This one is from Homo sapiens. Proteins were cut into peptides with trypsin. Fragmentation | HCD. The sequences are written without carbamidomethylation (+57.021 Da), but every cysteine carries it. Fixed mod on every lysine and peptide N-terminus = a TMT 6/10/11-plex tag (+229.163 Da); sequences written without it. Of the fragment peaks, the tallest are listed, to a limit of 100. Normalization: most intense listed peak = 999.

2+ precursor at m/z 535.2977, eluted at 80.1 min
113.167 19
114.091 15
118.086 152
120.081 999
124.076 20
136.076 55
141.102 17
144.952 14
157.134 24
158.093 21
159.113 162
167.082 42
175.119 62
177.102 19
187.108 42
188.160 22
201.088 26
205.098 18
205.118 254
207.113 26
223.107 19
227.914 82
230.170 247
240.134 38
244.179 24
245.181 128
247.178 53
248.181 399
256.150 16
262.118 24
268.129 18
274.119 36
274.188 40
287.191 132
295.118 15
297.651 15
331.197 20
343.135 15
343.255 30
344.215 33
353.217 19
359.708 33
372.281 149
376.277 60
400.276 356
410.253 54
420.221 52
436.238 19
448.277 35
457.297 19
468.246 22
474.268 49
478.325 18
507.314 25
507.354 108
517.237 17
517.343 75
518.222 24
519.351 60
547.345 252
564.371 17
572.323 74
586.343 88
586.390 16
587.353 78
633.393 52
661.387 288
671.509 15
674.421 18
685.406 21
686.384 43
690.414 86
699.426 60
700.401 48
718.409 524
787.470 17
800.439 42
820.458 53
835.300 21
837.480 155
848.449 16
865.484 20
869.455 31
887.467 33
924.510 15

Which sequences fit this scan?
1. GIFNGFSV, 99%

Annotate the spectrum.
118.086  y1
120.081  Imm-F
177.102  int(GF-28)
187.108  y2-18
205.098  int(GF)
205.118  y2
230.170  tag ion
262.118  int(FN)
287.191  b1
372.281  a2
400.276  b2
519.351  a3
547.345  b3
633.393  a4
661.387  b4
690.414  a5
700.401  b5-18
718.409  b5
837.480  a6
848.449  b6-17
865.484  b6

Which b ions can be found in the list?
b1, b2, b3, b4, b5 and b6.

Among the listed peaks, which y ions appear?
y1 and y2.